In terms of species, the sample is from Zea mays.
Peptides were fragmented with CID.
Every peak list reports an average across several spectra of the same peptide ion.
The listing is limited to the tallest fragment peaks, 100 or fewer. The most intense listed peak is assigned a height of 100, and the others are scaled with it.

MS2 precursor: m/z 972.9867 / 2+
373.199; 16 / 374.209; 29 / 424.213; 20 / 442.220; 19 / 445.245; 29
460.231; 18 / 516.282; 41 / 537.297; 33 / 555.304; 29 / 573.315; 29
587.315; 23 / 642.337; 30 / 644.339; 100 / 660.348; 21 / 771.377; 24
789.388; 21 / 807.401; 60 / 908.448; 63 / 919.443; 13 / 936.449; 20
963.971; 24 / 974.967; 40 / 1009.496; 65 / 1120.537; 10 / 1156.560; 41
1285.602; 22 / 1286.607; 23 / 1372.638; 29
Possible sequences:
1. GTTLSLSEFTTYGAAAAQR (near certain)
Chemical formula: C84H133N23O30
Theoretical neutral mass: 1943.9589 Da
Bonds covered: 13 of 18
Peak labels:
373.199: b4
374.209: y3
442.220: b5-H2O
445.245: y4
460.231: b5
516.282: y5
555.304: b6-H2O
573.315: b6
587.315: y6
642.337: b7-H2O
644.339: y7
660.348: b7
771.377: b8-H2O
789.388: b8
807.401: y8
908.448: y9
936.449: b9
963.971: parent-H2O++
1009.496: y10
1120.537: b11-H2O
1156.560: y11
1285.602: y12
1286.607: y12 13C
1372.638: y13